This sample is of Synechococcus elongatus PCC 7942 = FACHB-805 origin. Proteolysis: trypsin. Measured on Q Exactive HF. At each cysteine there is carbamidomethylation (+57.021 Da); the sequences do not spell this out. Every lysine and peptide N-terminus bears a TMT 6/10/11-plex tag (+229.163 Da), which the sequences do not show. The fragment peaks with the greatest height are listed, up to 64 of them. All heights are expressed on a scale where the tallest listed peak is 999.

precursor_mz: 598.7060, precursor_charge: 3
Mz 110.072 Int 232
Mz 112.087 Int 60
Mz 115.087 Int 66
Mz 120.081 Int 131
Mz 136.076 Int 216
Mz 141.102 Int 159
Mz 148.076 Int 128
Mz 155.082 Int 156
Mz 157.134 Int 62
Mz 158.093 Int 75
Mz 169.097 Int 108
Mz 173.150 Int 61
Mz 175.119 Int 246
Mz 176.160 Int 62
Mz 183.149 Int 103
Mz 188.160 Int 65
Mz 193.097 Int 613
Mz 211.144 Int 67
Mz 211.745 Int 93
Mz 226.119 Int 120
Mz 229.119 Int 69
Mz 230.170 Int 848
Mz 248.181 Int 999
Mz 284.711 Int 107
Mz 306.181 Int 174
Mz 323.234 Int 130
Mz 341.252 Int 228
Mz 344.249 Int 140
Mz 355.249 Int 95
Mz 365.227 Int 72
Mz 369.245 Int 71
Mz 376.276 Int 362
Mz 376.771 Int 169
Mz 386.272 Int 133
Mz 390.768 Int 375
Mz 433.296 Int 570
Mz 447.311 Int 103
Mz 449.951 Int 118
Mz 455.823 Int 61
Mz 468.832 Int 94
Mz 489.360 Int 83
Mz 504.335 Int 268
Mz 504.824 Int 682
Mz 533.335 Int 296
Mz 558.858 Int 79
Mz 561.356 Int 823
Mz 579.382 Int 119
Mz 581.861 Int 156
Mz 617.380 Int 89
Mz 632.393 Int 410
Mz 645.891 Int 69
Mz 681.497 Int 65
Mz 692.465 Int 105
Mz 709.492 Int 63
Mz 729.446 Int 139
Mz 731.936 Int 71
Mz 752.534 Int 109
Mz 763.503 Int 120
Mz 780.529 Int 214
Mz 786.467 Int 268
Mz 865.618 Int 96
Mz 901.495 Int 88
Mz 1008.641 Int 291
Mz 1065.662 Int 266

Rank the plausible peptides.
- RPIIAIDGPAGAGK	0.99

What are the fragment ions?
{"y1": 376.276, "y2": 433.296, "y3": 504.335, "y4": 561.356, "y5": 632.393, "y6": 729.446, "y6++": 365.227, "y7": 786.467, "y8": 901.495, "b1": 386.272, "b4": 709.492, "b4++": 355.249, "b5": 780.529, "b5++": 390.768, "b6++": 447.311, "b7": 1008.641, "b7++": 504.824, "b8": 1065.662, "b8++": 533.335, "b9++": 581.861, "b10++": 617.380, "b11++": 645.891, "b3-NH3": 579.382, "b4-NH3": 692.465, "b5-NH3": 763.503, "a4": 681.497, "a5": 752.534, "int(PA-CO)": 141.102, "int(GP)": 155.082, "int(PA)": 169.097, "int(PI-CO)": 183.149, "int(PI)": 211.144, "int(GPA)": 226.119, "int(ID)": 229.119, "imm(R-NH3)": 112.087, "intact tag": 230.170}